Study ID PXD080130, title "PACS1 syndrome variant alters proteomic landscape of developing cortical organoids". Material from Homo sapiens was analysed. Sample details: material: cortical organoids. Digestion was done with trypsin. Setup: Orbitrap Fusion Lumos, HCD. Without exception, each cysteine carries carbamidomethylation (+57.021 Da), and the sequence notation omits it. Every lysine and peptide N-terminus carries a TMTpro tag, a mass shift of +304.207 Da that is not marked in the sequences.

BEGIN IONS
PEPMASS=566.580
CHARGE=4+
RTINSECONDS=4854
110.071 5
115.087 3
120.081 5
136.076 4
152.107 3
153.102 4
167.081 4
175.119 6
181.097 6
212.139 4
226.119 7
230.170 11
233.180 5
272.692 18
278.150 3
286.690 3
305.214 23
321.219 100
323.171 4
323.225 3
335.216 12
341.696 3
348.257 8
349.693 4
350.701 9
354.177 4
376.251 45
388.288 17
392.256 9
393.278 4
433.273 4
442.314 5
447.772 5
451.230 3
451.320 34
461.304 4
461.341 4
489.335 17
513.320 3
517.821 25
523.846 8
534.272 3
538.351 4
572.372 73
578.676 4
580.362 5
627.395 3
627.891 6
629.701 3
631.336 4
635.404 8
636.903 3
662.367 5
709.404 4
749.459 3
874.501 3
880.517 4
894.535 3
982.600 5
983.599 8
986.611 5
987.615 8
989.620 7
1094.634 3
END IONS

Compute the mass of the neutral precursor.
2262.291 Da, found by subtracting 1.00728 from the m/z and multiplying the difference by 4.

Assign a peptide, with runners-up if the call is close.
#1 AIT[Phospho]PPQQPYKK (99%)

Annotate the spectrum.
136.08 Y immonium; 305.21 tag ion; 323.17 internal-PPQ; 348.26 a1; 354.18 internal-PQQ; 376.25 b1; 442.31 y2²⁺; 451.23 internal-PPQQ; 451.32 y1; 461.34 a2; 489.34 b2; 523.85 y3²⁺; 572.37 y4²⁺; 627.89 y5-NH3²⁺; 894.54 b6-H3PO4

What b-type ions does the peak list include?
b1 and b2.

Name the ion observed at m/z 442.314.
At m/z 442.314 the ion is y2²⁺, which denotes the last 2 residues (KK), charge 2+.

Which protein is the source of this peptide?
Cyclin-dependent kinase 12 (CDK12, Q9NYV4), residues 690 to 700.

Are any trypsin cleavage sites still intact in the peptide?
1 missed: after K10.